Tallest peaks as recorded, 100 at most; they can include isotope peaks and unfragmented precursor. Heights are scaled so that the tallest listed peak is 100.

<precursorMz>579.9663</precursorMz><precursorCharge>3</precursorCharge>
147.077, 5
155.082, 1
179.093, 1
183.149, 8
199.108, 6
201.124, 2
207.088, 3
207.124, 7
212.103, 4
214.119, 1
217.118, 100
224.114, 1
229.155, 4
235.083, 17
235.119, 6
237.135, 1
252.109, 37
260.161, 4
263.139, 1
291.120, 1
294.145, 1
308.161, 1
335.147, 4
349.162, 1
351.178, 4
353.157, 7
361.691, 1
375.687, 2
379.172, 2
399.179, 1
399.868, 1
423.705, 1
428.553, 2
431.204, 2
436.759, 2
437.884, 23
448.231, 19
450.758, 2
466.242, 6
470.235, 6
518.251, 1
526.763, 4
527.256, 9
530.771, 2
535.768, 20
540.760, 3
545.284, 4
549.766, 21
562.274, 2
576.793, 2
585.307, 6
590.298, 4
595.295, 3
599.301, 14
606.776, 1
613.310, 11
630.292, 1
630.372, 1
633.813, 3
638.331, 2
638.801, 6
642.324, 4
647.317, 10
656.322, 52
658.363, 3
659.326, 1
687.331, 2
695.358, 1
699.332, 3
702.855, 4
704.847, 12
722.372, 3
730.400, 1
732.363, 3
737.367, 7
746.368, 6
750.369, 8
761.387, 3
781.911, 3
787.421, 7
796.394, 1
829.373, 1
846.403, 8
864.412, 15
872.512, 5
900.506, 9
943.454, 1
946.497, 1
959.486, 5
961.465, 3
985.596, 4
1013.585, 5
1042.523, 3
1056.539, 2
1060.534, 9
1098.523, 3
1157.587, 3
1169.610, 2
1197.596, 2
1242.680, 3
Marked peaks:
217.118 y2
252.109 b2
353.157 b3
466.242 b4
613.310 b5
750.369 b6
375.687 b6^2
864.412 b7
961.465 b8
1098.523 b9
549.766 b9^2
1197.596 b10
599.301 b10^2
656.322 b11^2
704.847 b12^2
761.387 b13^2
199.108 y2-H2O
235.083 b2-NH3
335.147 b3-H2O
448.231 b4-H2O
595.295 b5-H2O
732.363 b6-H2O
846.403 b7-H2O
423.705 b7-H2O^2
943.454 b8-H2O
540.760 b9-H2O^2
590.298 b10-H2O^2
647.317 b11-H2O^2
224.114 a2
722.372 a6
207.124 int. PH-CO
212.103 int. NP
214.119 int. VN
235.119 int. PH
237.135 int. HV
349.162 int. HNP
351.178 int. HVN
399.179 int. FHN
545.284 int. PHVNP
Likeliest peptide: NHTLFHNPHVNPLPT
Estimated confidence: 98%
Runners-up: none close
PTMs: none | Elemental formula: C79H116N24O21 | Precursor error: +1.4 ppm | Explained intensity: 63% | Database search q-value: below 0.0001 | Neutral mass: 1736.877 Da | Order taken from the database: N1-H2, P14-T15

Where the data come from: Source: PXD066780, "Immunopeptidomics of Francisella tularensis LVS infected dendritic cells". Enzyme: none (no digestion step). Source instrument: Q Exactive.